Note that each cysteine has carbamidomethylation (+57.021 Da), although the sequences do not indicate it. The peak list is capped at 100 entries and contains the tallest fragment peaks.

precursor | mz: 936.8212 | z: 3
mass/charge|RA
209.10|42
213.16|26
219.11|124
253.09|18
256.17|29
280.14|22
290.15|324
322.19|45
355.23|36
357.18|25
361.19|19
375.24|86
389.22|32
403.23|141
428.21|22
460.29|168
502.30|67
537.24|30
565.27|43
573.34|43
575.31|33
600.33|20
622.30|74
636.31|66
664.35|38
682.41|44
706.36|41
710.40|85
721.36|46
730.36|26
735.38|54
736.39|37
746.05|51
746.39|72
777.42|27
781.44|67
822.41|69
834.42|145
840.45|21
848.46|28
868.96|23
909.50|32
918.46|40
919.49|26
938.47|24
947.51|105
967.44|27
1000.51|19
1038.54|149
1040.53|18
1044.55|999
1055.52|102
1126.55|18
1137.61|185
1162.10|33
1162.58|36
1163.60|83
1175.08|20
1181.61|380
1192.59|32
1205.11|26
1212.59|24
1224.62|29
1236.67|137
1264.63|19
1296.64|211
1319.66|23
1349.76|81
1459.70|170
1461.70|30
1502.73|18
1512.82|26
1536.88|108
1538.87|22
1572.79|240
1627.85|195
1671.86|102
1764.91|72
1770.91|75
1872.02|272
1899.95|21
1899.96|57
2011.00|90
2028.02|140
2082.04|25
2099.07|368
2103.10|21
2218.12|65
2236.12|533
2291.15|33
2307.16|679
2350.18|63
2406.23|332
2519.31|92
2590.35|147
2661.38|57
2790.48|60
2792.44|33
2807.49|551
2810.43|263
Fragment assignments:
460.29,y4
575.31,y5 +D
706.36,y6 +M
834.42,y7 +Q
947.51,y8 +L
1044.55,y9 +P
1181.61,y10 +H
1296.64,y11 +D
1459.70,y12 +Y
730.36,y12++
1572.79,y13 +L
1671.86,y14 +V
1770.91,y15 +V
1899.96,y16 +E
2028.02,y17 +Q
2099.07,y18 +A
2236.12,y19 +H
2307.16,y20 +A
2406.23,y21 +V
2519.31,y22 +L
840.45,y22+++
2590.35,y23 +A
2661.38,y24 +A
219.11,b2 +FA
290.15,b3 +A
403.23,b4 +L
502.30,b5 +V
573.34,b6 +A
710.40,b7 +H
781.44,b8 +A
909.50,b9 +Q
1038.54,b10 +E
1137.61,b11 +V
1236.67,b12 +V
1349.76,b13 +L
1512.82,b14 +Y
1627.85,b15 +D
1764.91,b16 +H
2103.10,b19 +PLQ
1163.60,y10-H2O
2011.00,y17-NH3
2082.04,y18-NH3
2218.12,y19-H2O
375.24,a4
682.41,a7
209.10,internal-AH
213.16,internal-LV
253.09,internal-DH
256.17,internal-AAL
280.14,internal-AHA
355.23,internal-AALV
357.18,internal-QEV
428.21,internal-AQEV
Call: FAALVAHAQEVVLYDHPLQMDLTAR (0.99)
Mods: none
Bonds covered: 21 of 24
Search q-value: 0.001
Organism: Enterobacter cloacae
Measured neutral mass: 2807.442 Da

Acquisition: Taxon: Enterobacter cloacae. Sample conditions: strain: ATCC 23355; material: cell lysate; extract: streptavidin enrichment of click-labelled proteins. Protease: trypsin. Acquisition was done on Q Exactive Plus. Fragment m/z values are singly charged equivalents where a charge could be assigned, and as recorded otherwise.